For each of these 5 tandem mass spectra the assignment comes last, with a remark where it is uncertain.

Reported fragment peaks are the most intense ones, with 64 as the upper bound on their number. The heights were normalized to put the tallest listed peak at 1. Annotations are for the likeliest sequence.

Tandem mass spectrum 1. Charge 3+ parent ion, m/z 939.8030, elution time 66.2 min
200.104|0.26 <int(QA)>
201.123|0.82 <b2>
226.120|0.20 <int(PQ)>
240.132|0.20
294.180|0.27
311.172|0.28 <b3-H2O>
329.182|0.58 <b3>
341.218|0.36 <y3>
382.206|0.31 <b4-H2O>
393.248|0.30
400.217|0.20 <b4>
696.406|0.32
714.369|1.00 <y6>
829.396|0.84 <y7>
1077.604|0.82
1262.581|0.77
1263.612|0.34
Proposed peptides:
* SLQAAGLEVGSINDVTPQAHN(deam)GC(cam)RPPK | strong, 90%
Modified residues: deamidation on N21 and carbamidomethylation on C23
Backbone bonds with an ion: 6 of 26
Observed mass: 2816.387 Da

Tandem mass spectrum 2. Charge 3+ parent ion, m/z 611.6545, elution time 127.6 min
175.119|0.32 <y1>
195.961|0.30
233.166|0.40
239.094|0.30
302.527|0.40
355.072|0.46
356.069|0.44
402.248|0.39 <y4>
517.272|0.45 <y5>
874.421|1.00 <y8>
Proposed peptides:
* ESSPAIIFIDEIDAVGR at M+1 | strong, 90%
Modified residues: none
Backbone bonds with an ion: 4 of 16
Observed mass: 1831.942 Da (M+1 peak)

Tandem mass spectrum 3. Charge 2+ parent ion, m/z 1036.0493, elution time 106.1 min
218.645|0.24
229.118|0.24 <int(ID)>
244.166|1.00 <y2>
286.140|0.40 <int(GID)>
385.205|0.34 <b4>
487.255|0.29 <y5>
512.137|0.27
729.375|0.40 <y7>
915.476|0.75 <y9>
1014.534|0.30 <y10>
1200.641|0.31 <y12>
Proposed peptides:
* VGIDLGTTNSVVSVLEGGEPK | strong, 90%
Modified residues: none
Backbone bonds with an ion: 7 of 20
Observed mass: 2070.084 Da

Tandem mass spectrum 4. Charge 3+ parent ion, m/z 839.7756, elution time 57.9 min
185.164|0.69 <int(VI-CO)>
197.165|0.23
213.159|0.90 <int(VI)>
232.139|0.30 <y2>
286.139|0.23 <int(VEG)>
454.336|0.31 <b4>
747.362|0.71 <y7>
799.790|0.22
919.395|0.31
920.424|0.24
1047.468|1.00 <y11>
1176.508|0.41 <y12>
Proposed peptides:
* KVIITKDETTIVEGAGDSGQ(deam)IEGR | moderate, 80%
Observed mass: 2516.305 Da

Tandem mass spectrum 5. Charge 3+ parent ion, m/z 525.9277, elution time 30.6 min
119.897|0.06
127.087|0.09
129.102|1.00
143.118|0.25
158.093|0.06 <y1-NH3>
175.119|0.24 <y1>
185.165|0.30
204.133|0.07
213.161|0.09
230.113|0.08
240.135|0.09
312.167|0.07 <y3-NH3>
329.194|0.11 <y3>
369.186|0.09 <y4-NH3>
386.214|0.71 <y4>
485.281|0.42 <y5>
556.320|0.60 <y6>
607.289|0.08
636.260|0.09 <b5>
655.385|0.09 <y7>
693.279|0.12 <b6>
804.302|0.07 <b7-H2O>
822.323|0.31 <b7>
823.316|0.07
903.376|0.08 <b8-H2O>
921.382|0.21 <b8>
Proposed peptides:
* EKPQEGEVVAVGPGR + an aluminium ion in place of three protons (+23.958 Da) (site open) | strong, 90%
Observed mass: 1574.761 Da

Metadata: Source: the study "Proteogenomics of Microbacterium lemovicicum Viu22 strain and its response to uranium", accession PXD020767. The material is from Microbacterium sp. LEw-1055. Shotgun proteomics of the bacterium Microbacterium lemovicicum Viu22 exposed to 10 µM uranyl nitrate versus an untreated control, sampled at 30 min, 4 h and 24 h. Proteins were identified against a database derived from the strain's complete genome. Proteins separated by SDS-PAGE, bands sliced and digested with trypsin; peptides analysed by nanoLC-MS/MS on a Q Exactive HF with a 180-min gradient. The peptides result from digestion with trypsin. These spectra were measured on Q Exactive HF.